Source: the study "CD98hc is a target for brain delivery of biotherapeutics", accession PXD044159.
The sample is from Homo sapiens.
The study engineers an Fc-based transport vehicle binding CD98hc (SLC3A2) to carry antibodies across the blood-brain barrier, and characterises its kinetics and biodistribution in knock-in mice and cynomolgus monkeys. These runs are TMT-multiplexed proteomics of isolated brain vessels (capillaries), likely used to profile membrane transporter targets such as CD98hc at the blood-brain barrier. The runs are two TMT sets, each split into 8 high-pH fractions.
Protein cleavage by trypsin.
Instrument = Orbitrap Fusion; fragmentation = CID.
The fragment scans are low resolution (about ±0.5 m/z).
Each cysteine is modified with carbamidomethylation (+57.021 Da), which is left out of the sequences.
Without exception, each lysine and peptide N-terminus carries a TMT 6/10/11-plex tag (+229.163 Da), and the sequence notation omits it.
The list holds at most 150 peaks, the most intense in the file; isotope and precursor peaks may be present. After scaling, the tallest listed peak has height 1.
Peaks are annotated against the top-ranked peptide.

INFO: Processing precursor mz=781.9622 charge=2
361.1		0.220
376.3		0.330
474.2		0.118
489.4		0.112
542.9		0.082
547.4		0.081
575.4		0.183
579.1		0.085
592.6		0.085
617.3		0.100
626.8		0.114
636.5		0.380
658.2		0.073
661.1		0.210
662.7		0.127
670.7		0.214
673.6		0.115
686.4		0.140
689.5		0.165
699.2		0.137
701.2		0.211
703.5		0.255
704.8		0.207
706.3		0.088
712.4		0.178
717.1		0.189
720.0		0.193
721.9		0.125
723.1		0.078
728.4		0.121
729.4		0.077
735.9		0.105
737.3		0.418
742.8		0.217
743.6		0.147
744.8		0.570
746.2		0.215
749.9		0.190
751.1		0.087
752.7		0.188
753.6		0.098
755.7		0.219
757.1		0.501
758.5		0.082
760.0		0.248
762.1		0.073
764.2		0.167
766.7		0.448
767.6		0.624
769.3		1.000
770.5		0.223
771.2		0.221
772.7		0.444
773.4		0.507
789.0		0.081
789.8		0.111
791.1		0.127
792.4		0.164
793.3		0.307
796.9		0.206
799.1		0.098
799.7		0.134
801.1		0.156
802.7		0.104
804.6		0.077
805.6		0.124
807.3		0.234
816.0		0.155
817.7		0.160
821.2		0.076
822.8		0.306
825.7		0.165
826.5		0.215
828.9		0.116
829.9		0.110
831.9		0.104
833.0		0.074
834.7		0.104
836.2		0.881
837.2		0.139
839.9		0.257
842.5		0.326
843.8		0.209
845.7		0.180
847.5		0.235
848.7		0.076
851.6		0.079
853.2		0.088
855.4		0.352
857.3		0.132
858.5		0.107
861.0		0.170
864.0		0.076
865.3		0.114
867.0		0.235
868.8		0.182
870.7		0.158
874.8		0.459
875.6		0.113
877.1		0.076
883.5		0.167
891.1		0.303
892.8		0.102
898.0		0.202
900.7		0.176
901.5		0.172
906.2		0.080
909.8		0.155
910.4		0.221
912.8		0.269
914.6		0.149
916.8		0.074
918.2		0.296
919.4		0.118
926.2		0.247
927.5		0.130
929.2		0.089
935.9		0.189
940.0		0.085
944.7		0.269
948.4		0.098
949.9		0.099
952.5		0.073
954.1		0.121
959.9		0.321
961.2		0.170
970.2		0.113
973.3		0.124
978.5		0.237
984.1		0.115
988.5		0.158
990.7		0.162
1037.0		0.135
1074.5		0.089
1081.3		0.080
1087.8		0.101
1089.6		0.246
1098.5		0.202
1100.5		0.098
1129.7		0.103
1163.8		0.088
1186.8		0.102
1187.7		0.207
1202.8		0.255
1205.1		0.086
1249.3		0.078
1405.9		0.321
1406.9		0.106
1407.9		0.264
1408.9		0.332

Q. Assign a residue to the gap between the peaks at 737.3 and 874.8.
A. Spacing 137.5 -> histidine (H), residue mass 137.1.

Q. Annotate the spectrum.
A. y(1)+ = 376.3, y(2)+ = 489.4, y(3)+ = 636.5, y(4)+ = 737.3, y(5)+ = 874.8, y(6)+ = 988.5, y(7)+ = 1089.6, y(8)+ = 1202.8, b(1)+ = 361.1, b(2)+ = 474.2, b(3)+ = 575.4, b(4)+ = 689.5, b(5)+ = 826.5, b(7)+ = 1074.5, b(8)+ = 1187.7, a(3)+ = 547.4, precursor-H2O++ = 773.4, y(5)+ 13C = 875.6

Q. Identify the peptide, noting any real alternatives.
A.
- MLTNHTFIK	99%

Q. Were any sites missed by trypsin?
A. No, none.